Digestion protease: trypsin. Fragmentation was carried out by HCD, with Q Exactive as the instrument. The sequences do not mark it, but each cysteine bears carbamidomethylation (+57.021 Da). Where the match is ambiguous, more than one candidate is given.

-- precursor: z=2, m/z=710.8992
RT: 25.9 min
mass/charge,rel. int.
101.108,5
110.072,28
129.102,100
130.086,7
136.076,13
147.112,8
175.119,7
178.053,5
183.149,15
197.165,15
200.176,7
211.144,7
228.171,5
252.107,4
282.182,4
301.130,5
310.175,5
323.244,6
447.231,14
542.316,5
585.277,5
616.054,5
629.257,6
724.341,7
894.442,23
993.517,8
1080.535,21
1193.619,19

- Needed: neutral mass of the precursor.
  1419.784 Da, from (m/z − 1.00728) × 2.

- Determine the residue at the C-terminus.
  It is lysine (K).

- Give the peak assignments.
  147.11 is y1, 310.18 is y2, 447.23 is y3, 724.34 is y5, 894.44 is y7, 993.52 is y8, 1080.54 is y9, 1193.62 is y10, 228.17 is b2, 129.10 is y1-H2O, 130.09 is y1-NH3, 211.14 is b2-NH3, 323.24 is b3-H2O, 101.11 is a1, 200.18 is a2, 252.11 is int(NH), 301.13 is int(HY), 110.07 is immonium H, 136.08 is immonium Y

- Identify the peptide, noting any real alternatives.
  KVLSVAVYNHYK
How sure: 0.99
Next best: none in contention

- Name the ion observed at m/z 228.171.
  The m/z 228.171 peak is b2, meaning the first 2 residues (KV), charge 1+.

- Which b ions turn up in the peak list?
  b2.

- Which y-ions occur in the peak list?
  y1, y2, y3, y5, y7, y8, y9 and y10.

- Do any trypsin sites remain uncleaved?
  1, namely after K1.